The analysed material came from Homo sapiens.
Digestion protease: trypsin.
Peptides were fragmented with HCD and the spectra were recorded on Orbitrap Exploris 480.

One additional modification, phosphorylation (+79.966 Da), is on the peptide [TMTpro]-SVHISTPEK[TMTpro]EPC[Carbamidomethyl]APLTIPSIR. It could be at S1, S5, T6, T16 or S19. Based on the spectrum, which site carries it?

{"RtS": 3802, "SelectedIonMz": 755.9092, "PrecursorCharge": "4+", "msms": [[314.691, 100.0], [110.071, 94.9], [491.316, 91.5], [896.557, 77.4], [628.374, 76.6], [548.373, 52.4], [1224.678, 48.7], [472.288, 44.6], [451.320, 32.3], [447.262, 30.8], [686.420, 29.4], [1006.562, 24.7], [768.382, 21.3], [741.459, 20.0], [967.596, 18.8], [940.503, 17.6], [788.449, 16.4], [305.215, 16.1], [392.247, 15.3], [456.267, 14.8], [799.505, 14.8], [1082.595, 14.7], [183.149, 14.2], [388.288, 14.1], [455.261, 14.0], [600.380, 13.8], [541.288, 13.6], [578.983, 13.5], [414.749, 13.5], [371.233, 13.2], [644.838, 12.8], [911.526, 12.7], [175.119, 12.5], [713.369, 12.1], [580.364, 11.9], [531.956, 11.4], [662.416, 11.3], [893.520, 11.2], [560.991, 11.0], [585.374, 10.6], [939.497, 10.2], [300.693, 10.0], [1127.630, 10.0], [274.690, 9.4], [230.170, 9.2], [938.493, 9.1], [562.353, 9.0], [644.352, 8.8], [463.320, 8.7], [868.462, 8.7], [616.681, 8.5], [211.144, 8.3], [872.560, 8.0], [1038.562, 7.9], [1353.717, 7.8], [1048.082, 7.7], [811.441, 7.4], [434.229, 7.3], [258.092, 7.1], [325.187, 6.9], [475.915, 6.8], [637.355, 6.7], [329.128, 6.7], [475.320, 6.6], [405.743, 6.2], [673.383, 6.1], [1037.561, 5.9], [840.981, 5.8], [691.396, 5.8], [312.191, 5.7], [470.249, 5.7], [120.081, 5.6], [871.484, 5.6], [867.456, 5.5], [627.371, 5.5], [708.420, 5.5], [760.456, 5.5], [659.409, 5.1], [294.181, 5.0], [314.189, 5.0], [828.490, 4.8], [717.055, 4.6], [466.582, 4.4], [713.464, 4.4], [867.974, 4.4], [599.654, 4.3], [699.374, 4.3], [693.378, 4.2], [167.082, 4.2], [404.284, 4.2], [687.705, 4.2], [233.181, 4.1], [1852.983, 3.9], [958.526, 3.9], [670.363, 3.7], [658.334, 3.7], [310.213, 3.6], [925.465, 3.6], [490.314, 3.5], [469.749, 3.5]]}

T6 fits b5(2+) at 414.749 and b5 at 828.490; the alternative, S5, fails to. Ion evidence (b3(2+) at 314.691, b2 at 491.316 and b3 at 628.374) fits T6, not S1. The modification must be on T6, not on T16, to fit y6 at 686.420, y8 at 896.557 and y11 at 1224.678. The modified site is T6, giving [TMTpro]-SVHIST[Phospho]PEK[TMTpro]EPC[Carbamidomethyl]APLTIPSIR.

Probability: 0.98
Labelled peaks: 110.07 imm(H); 175.12 y1; 183.15 internal-PL-CO; 211.14 internal-PL; 258.09 internal-PC[Carbamidomethyl]; 294.18 internal-PLT-H2O; 305.22 tag ion; 312.19 internal-PLT; 314.69 b3(2+); 329.13 internal-PC[Carbamidomethyl]A; 371.23 b4(2+); 392.25 b1; 405.74 b5-H2O(2+); 414.75 b5(2+); 455.26 y4-NH3; 456.27 b6-H3PO4(2+); 463.32 a2; 472.29 y4; 491.32 b2; 562.35 internal-EK[TMTpro]; 585.37 y5; 599.65 b10(3+); 600.38 a3; 628.37 b3; 659.41 internal-PEK[TMTpro]; 673.38 internal-EK[TMTpro]E-H2O; 686.42 y6; 691.40 internal-EK[TMTpro]E; 713.46 a4; 741.46 b4; 788.45 internal-PEK[TMTpro]E; 799.51 y7; 828.49 b5; 893.52 y13(2+); 896.56 y8; 911.53 b6-H3PO4; 938.49 b11-H2O(2+); 967.60 y9; 1006.56 y15(2+); 1048.08 y16-H3PO4(2+); 1127.63 y10; 1224.68 y11; 1353.72 y12